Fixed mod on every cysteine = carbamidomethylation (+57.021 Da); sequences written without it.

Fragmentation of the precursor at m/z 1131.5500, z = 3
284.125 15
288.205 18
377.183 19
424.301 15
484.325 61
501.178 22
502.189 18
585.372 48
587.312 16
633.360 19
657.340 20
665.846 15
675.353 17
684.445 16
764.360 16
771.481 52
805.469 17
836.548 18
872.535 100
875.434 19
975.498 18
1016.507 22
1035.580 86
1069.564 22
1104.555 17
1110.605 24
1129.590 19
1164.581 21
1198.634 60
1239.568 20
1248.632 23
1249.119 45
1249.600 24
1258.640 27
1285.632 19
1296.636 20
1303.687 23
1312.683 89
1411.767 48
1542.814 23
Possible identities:
1. GKNQAFIEMNTEEAANTMVNYYTSVTPVLR isolated at M+1 (weak)
2. GKN(deam)QAFIEMNTEEAANTMVNYYTSVTPVLR (very weak)
3. GKNQAFIEMN(deam)TEEAANTMVNYYTSVTPVLR (very weak)
4. GKNQAFIEMNTEEAAN(deam)TMVNYYTSVTPVLR (very weak)
From protein: Polypyrimidine tract-binding protein 1 (PTBP1, P26599)
Location: 93-122
Protein's organism: Homo sapiens
Neutral mass: 3391.628 Da (M+1 peak)
Fragment annotation under the best match: y2 288.205; y4 484.325; y5 585.372; y6 684.445; y7 771.481; y8 872.535; y9 1035.580; y10 1198.634; y11 1312.683; y12 1411.767; y13 1542.814; int. VNY 377.183

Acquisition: Organism(s): Homo sapiens. enzyme=trypsin. The fragmentation method was HCD.